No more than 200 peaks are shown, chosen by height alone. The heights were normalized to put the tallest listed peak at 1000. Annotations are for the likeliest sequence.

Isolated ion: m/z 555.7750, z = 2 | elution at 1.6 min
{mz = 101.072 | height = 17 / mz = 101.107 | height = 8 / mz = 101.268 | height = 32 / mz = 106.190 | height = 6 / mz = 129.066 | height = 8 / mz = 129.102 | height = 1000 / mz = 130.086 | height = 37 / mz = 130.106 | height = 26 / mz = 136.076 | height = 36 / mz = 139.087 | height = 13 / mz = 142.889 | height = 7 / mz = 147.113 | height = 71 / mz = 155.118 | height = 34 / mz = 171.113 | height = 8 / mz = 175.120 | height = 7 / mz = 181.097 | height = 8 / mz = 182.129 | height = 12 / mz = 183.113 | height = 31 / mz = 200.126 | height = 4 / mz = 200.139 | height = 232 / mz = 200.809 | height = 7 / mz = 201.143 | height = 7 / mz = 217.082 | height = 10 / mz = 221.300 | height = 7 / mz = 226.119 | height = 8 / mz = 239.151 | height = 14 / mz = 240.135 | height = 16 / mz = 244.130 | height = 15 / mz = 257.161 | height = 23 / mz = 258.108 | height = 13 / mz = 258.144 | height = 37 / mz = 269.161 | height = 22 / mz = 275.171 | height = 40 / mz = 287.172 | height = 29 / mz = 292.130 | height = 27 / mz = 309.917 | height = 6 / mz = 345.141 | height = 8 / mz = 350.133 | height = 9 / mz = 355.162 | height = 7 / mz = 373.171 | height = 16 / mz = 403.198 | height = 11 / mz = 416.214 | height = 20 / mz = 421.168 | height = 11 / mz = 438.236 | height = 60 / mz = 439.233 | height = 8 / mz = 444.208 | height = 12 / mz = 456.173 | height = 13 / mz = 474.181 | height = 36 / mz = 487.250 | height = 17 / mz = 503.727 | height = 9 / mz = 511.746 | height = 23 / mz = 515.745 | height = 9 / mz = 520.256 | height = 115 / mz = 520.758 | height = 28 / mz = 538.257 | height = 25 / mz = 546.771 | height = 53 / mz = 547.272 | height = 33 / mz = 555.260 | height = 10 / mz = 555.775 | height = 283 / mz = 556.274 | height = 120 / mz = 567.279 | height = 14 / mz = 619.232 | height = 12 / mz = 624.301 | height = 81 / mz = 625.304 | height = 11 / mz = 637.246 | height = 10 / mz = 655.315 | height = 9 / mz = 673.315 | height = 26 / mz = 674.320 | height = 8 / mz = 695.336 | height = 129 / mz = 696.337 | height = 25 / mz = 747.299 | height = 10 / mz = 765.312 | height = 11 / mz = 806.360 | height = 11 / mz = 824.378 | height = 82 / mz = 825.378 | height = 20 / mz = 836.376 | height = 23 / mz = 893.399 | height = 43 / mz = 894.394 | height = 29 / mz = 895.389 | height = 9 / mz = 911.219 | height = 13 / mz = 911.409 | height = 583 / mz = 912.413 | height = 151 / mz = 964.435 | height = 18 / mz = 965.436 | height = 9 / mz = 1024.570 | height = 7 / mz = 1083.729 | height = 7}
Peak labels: 101.072 Q immonium, 101.107 K immonium, 129.066 int. AG, 129.102 y1-H2O, 130.086 y1-NH3, 130.106 y1-H2O 13C, 136.076 Y immonium, 147.113 y1, 182.129 b2-H2O, 183.113 b2-NH3, 200.139 b2, 201.143 b2 13C, 217.082 int. SE, 244.130 b5²⁺, 257.161 y2-H2O, 258.108 int. EAG, 258.144 y2-NH3, 269.161 b3-H2O, 275.171 y2, 287.172 b3, 292.130 int. YQ, 345.141 int. SEAG, 350.133 int. GEY, 416.214 b4, 438.236 y3, 487.250 b5, 511.746 y9-NH3²⁺, 520.256 y9²⁺, 520.758 y9²⁺ 13C, 546.771 prec-H2O²⁺, 547.272 prec-H2O²⁺ 13C, 555.775 prec²⁺, 556.274 prec²⁺ 13C, 567.279 y4, 624.301 y5, 625.304 y5 13C, 673.315 b7, 674.320 b7 13C, 695.336 y6, 696.337 y6 13C, 806.360 y7-H2O, 824.378 y7, 825.378 y7 13C, 836.376 b8, 893.399 y8-H2O, 911.409 y8, 912.413 y8 13C, 964.435 b9, 965.436 b9 13C
Likeliest peptide: AKSEAGEYQK
Est. probability: 99%
Next best: nothing close
Calculated mass: 1109.5353 Da; Bonds covered: 9 of 9; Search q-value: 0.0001

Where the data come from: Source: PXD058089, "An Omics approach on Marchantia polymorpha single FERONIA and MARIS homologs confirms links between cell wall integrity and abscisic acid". The sample originates from Marchantia polymorpha. Sample conditions: run type: fraction series; material: thallus with rhizoids; pooled conditions: Tak-1, Tak-2, Mpfer-1, Mpmri-1; extract: strong cation exchange fractionation; fraction: SCX fraction 7. The enzyme used for digestion was trypsin. Instrument: Q Exactive Plus, HCD.